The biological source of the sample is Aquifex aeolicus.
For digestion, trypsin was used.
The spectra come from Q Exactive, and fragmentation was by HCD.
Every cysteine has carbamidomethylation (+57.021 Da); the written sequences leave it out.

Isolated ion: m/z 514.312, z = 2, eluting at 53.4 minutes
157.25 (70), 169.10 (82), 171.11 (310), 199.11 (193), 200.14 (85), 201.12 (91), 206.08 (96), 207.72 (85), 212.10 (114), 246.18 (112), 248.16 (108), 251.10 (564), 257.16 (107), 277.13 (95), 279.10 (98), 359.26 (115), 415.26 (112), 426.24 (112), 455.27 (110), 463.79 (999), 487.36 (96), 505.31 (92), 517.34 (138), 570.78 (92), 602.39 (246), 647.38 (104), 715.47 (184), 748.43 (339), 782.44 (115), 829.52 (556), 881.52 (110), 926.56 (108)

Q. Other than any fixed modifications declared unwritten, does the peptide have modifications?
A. No, none.

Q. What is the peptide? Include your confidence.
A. TPNLDKLVK (confidence 99%)

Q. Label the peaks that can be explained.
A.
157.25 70 ?
169.10 82 ?
171.11 310 a2
199.11 193 b2
200.14 85 ?
201.12 91 ?
206.08 96 ?
207.72 85 ?
212.10 114 internal PN
246.18 112 y2
248.16 108 ?
251.10 564 ?
257.16 107 ?
277.13 95 ?
279.10 98 ?
359.26 115 y3
415.26 112 y7^2
426.24 112 b4
455.27 110 y8-NH3^2
463.79 999 y8^2
487.36 96 y4
505.31 92 precursor-H2O^2
517.34 138 ?
570.78 92 ?
602.39 246 y5
647.38 104 ?
715.47 184 y6
748.43 339 ?
782.44 115 b7
829.52 556 y7
881.52 110 b8
926.56 108 y8

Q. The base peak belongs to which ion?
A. The peak at m/z 463.79 is assigned to y8^2, which represents the last 8 residues (PNLDKLVK), charge 2+.